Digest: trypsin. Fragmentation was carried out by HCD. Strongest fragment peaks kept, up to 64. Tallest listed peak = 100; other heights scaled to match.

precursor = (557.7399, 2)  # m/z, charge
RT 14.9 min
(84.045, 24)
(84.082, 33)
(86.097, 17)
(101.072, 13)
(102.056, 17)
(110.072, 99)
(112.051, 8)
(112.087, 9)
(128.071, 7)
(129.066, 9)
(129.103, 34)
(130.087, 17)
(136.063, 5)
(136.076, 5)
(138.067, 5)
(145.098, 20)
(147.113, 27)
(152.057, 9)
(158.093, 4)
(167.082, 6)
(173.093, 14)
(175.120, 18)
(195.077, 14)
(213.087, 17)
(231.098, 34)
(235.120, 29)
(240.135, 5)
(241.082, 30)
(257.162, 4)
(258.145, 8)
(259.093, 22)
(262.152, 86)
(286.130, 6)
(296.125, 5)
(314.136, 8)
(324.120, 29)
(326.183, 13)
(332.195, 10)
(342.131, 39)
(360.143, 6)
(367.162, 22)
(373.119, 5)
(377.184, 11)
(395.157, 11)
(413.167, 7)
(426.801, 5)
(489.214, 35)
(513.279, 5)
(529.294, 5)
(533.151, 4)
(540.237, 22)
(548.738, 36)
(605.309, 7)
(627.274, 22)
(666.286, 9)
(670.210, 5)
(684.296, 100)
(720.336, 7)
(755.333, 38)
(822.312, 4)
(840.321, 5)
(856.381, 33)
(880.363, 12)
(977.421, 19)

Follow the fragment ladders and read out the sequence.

In neutral form, the 2+ precursor at m/z 557.7399 has a mass of 1113.465 Da.

The y ions, taken from the C-terminus, build up from water plus a proton (19.018):
y1 147.113: +128.095 = K
y3 332.195: +185.082 = a gap, perhaps A + N, or G + Q
y5 605.309: +273.114 = a gap, perhaps C(+57.02) + L/I, or S + W
y6 720.336: +115.027 = D
y7 880.363: +160.027 = C(+57.02)
y8 977.421: +97.058 = P
Intact peptide (MH+) less the final y ion: 137.05 = H

From the N-terminus, the b series, with one proton (1.007) as its origin:
b2 235.120: +234.113 = a gap, perhaps A + Y, or F + S, or H + P
b? 670.210: +435.090 = a stretch of undetermined residues
b? 840.321: +170.111 = a gap, perhaps A + V, or G + L/I
Remaining mass between the last b ion and MH+ - H2O: 256.14 = a gap, perhaps K + Q

Joining the ladders at b 670.210 and y 605.309: 160.04 = C(+57.02)
Joining the ladders at b 670.210 and y 332.195: 113.07 = L/I
Joining the ladders at b 840.321 and y 332.195: 57.04 = G
Joining the ladders at b 840.321 and y 147.113: 128.05 = Q

Match: HPC(cam)DC(cam)LGQK, calculated mass 1113.470 Da. The mass differences alone cannot distinguish L from I.

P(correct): 0.99
Ions assigned: 147.113 y1; 332.195 y3; 605.309 y5; 720.336 y6; 880.363 y7; 977.421 y8; 489.214 y8(2+); 235.120 b2; 670.210 b5; 840.321 b7; 129.103 y1-H2O; 130.087 y1-NH3; 257.162 y2-H2O; 258.145 y2-NH3; 822.312 b7-H2O; 548.738 precursor-H2O(2+); 373.119 int. PC(cam)D; 533.151 int. PC(cam)DC(cam); 84.045 imm(Q-NH3); 84.082 imm(K-NH3); 86.097 imm(L/I); 101.072 imm(Q); 110.072 imm(H)
Further peaks fit a co-eluting peptide: EETAGSYDSR [z=2] - 175.120 y1; 259.093 b2; 262.152 y2; 360.143 b3; 627.274 y5; 684.296 y6; 755.333 y7; 856.381 y8